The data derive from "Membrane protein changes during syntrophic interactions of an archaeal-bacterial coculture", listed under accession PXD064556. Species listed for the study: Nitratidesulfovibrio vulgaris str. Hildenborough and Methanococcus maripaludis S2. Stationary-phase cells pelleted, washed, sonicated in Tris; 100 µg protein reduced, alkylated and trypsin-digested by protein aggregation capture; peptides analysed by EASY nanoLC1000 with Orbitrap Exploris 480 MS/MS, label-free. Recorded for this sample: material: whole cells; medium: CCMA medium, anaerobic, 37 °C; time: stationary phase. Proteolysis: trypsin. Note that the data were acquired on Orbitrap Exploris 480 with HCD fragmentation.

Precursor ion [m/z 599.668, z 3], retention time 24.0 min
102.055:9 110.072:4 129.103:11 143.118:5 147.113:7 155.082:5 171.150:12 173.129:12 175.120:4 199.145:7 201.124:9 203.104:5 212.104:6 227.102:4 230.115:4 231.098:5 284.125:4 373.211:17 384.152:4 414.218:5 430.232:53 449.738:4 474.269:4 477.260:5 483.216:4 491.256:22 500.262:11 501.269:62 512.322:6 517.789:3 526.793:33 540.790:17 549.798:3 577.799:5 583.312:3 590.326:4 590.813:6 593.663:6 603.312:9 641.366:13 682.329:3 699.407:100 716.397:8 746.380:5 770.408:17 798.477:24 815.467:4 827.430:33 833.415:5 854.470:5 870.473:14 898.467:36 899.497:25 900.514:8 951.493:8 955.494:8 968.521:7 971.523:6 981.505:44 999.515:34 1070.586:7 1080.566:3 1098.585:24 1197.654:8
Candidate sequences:
  LRLEEEGATVVVAGPEK (99%)
Modifications: none; Elemental formula: C78H133N21O27; Calculated monoisotopic mass: 1795.9680 Da; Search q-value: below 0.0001; Species: Nitratidesulfovibrio vulgaris; Measured neutral mass: 1795.982 Da
Interpreted peaks:
  102.055 imm(E)
  129.103 y1-H2O+
  147.113 y1+
  155.082 int. GP
  171.150 int. VV-CO
  173.129 int. TV-CO
  199.145 int. VV
  201.124 int. TV
  212.104 int. GAT-H2O
  227.102 int. PE
  230.115 int. GAT
  284.125 int. GPE
  373.211 y3+
  414.218 b7++
  430.232 y4+
  449.738 b8++
  491.256 b9-H2O++
  500.262 b9++
  501.269 y5+
  512.322 b4+
  540.790 b10-H2O++
  549.798 b10++
  583.312 y6-NH3+
  590.326 b11-H2O++
  590.813 b11-NH3++
  593.663 p-H2O+++
  641.366 b5+
  699.407 y7+
  770.408 b6+
  798.477 y8+
  827.430 b7+
  870.473 a8+
  898.467 b8+
  971.523 a9+
  981.505 b9-H2O+
  999.515 b9+
  1070.586 a10+
  1080.566 b10-H2O+
  1098.585 b10+
  1197.654 b11+